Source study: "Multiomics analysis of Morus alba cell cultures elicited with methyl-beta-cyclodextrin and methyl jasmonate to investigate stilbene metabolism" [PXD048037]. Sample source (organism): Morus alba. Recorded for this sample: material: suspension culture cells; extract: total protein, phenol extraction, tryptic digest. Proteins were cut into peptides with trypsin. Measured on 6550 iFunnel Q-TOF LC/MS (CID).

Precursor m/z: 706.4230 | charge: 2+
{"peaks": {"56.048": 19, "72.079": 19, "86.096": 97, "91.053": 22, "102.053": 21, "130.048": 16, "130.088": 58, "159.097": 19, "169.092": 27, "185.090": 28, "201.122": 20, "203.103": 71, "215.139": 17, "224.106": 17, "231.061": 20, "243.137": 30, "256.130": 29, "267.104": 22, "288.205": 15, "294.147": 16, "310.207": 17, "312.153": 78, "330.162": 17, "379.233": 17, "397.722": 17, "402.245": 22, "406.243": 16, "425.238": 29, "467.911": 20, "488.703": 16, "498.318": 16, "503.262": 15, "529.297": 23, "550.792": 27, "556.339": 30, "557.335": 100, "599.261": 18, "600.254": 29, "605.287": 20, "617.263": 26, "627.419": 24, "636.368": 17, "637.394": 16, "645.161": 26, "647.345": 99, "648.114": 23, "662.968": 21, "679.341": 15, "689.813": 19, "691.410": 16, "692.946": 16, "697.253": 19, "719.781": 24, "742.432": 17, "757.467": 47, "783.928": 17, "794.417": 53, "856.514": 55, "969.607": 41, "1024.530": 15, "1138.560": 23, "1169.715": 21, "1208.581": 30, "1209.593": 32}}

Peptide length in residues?
The peptide has 13 residues.

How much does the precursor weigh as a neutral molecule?
The calculation (m/z − 1.00728) × 2 returns 1410.831 Da.

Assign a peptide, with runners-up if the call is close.
IESILVSLPLTAR
Match probability: 0.90

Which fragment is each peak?
y5 557.335
y7 757.467
y7^2 379.233
y8 856.514
y9 969.607
y11 1169.715
b2 243.137
b3 330.162
b5 556.339
b7 742.432
b3-H2O 312.153
b4-H2O 425.238
b6-H2O 637.394
a2 215.139
immonium V 72.079
immonium L/I 86.096